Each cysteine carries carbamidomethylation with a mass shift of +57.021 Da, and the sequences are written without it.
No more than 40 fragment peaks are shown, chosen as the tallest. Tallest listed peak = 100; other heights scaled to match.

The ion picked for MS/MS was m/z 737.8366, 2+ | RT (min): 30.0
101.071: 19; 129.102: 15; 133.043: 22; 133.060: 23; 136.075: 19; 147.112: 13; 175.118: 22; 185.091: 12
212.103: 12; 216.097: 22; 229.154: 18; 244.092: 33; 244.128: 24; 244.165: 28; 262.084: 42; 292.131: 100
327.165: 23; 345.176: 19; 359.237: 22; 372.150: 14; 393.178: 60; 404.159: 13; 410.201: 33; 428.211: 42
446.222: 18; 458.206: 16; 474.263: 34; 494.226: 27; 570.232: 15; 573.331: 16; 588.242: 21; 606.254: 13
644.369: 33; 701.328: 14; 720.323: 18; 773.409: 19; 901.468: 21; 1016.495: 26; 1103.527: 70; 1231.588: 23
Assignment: DQQSDQEAVDAIR
Est. probability: 0.90
Modified residues: none
Chemical formula: C58H95N19O26
Theoretical neutral mass: 1473.6696 Da
Intensity explained: 40%
Bond coverage: 10 of 12
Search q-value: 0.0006
Neutral mass: 1473.659 Da
Order not shown by the fragments: D1-Q2, A11-I12
Marked peaks:
175.118  y1
359.237  y3
474.263  y4
573.331  y5
644.369  y6
773.409  y7
901.468  y8
1016.495  y9
1103.527  y10
1231.588  y11
244.092  b2
372.150  b3
216.097  a2
428.211  int QEAV
101.071  immonium Q

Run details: The sample was sourced from Actinia fragacea. Sample conditions: extract: SDT buffer protein extract, trypsin digest. Digestion: trypsin. What were the spectra measured on? Q Exactive HF.